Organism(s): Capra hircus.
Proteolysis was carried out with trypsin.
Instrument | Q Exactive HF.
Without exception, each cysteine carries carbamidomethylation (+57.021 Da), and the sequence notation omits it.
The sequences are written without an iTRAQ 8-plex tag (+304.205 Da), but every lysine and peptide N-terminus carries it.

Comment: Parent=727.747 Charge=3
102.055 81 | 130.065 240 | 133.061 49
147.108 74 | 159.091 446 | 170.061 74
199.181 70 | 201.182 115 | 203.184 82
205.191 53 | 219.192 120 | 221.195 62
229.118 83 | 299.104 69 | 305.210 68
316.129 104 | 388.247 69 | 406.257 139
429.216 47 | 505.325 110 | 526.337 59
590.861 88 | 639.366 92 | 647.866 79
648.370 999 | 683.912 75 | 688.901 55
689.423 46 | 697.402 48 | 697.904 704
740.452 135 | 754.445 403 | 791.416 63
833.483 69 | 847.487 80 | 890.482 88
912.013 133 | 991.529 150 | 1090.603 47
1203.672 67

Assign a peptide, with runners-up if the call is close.
- TVGGKEDVIWELLN	confident, 99%

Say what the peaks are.
imm(E) 102.055, y1 133.061, imm(W) 159.091, y2-NH3 229.118, intact tag 305.210, internal WE 316.129, b1 406.257, b2 505.325, b5 2+ 526.337, b6 2+ 590.861, b7-H2O 2+ 639.366, b7 2+ 648.370, b8-H2O 2+ 688.901, b8 2+ 697.904, b9 2+ 754.445, b10 2+ 847.487, b11 2+ 912.013

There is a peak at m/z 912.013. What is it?
The identity of the m/z 912.013 peak is b11 2+: the first 11 residues (TVGGKEDVIWE), charge 2+.

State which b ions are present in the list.
b1, b2, b5, b6, b7, b8, b9, b10 and b11.